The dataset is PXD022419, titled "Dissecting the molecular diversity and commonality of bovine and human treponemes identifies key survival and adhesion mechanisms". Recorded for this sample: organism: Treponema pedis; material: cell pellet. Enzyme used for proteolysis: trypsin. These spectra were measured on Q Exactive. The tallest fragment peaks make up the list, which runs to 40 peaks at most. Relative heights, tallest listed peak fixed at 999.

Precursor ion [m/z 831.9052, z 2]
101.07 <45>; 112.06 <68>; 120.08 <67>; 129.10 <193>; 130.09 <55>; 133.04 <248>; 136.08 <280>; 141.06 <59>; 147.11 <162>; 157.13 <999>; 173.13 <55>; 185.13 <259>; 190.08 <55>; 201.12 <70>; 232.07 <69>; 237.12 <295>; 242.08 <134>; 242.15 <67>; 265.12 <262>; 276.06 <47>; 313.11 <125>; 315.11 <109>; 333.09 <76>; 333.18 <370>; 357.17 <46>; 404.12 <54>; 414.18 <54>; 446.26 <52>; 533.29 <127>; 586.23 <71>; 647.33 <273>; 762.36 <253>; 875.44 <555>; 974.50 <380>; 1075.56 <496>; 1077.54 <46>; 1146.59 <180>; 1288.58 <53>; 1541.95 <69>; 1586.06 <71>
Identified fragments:
* 147.11 = y1
* 333.18 = y3
* 446.26 = y4
* 533.29 = y5
* 647.33 = y6
* 762.36 = y7
* 875.44 = y8
* 974.50 = y9
* 1075.56 = y10
* 1146.59 = y11
* 185.13 = b2
* 242.15 = b3
* 357.17 = b4
* 129.10 = y1-H2O
* 130.09 = y1-NH3
* 157.13 = a2
* 173.13 = int. TV-CO
* 201.12 = int. TV
* 232.07 = int. C(cam)A
* 276.06 = int. DC(cam)
* 333.09 = int. GDC(cam)
* 404.12 = int. GDC(cam)A
* 133.04 = immonium C(cam)
Hits: {"AIGDC(cam)ATVLDNSIGEK": "confident"}
Modified residues: carbamidomethylation on C5 | Molecular formula: C68H115N19O27S | Precursor mass error: +1.7 ppm | Bond coverage: 13 of 15 | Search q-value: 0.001 | Protein match: NADH oxidase (TPE_0842, S5ZYX1) | Location: 290-305 | Measured neutral mass: 1661.796 Da | Order not fixed by the main ion series: A1-I2, G14-E15